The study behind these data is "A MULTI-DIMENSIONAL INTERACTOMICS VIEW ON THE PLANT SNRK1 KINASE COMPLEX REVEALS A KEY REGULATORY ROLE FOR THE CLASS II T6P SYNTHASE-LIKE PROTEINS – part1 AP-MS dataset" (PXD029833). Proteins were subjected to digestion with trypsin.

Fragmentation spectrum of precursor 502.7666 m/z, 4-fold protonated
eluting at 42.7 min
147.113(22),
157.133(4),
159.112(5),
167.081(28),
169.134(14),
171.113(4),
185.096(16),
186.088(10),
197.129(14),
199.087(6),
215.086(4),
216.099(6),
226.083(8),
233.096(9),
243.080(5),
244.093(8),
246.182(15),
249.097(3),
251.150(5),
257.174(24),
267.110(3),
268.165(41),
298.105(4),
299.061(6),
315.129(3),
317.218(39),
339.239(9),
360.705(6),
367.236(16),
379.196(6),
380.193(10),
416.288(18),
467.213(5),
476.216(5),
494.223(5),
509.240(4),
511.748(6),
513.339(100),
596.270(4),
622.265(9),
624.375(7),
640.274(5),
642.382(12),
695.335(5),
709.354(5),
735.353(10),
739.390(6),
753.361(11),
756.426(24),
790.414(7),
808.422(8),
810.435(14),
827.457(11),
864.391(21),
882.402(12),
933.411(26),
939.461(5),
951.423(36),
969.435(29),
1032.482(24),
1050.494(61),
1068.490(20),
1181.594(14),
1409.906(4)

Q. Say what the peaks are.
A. 147.113 y1, 159.112 y3 2+, 169.134 internal PV-CO, 171.113 internal VA, 186.088 internal AN, 197.129 internal PV, 216.099 internal NE-CO, 226.083 internal NE-H2O, 233.096 a2, 243.080 b2-H2O, 244.093 internal NE, 246.182 y2, 249.097 internal EH-H2O, 251.150 internal HL, 257.174 y5 2+, 267.110 internal EH, 268.165 internal PVA, 315.129 internal ANE, 317.218 y3, 367.236 internal PVAV, 380.193 internal LEH, 416.288 y4, 476.216 b8-H2O 2+, 513.339 y5, 622.265 b5-H2O, 624.375 y6-H2O, 640.274 b5, 642.382 y6, 735.353 b6-H2O, 753.361 b6, 756.426 y7, 810.435 y8-NH3, 827.457 y8, 864.391 b7-H2O, 882.402 b7, 951.423 b8-H2O, 969.435 b8, 1050.494 b9-H2O, 1181.594 b10

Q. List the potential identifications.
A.
  EMLEHLESVLANEPVAVK | 0.99

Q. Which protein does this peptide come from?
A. Probable alpha,alpha-trehalose-phosphate synthase [UDP-forming] 7 (TPS7, Q9LMI0), residues 720 to 737.

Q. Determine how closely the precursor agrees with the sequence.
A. The calculated m/z equals 502.7659; accordingly, the error equals +1.3 ppm.

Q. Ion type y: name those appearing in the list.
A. y1, y2, y3, y4, y5, y6, y7 and y8.

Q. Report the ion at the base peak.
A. The peak at m/z 513.339 is y5: the last 5 residues (PVAVK), charge 1+.